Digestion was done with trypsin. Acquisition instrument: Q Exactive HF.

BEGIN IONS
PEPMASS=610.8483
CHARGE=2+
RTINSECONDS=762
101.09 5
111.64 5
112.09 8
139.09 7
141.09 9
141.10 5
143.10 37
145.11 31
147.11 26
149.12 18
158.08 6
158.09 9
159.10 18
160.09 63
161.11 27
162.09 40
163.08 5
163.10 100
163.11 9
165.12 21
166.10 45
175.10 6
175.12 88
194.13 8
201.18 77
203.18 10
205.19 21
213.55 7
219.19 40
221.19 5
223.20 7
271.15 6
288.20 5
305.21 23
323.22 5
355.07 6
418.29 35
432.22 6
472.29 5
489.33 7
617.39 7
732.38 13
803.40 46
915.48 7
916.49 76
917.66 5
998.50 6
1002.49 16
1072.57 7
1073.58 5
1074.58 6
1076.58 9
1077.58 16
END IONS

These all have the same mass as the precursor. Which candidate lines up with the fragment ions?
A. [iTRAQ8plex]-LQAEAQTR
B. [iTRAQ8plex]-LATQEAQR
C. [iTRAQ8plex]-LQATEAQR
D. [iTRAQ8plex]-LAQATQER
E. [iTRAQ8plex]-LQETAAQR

Choice D ([iTRAQ8plex]-LAQATQER). b and y ions matched in the spectrum: 4 for A, 5 for B, 4 for C, 7 for D and 3 for E.

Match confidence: 95%
Peak annotations:
  175.12 y1
  803.40 y7
  418.29 b1
  305.21 whole tag
  732.38 y6
  158.09 y1-NH3
  112.09 imm(R-NH3)
  489.33 b2
  617.39 b3
  432.22 y3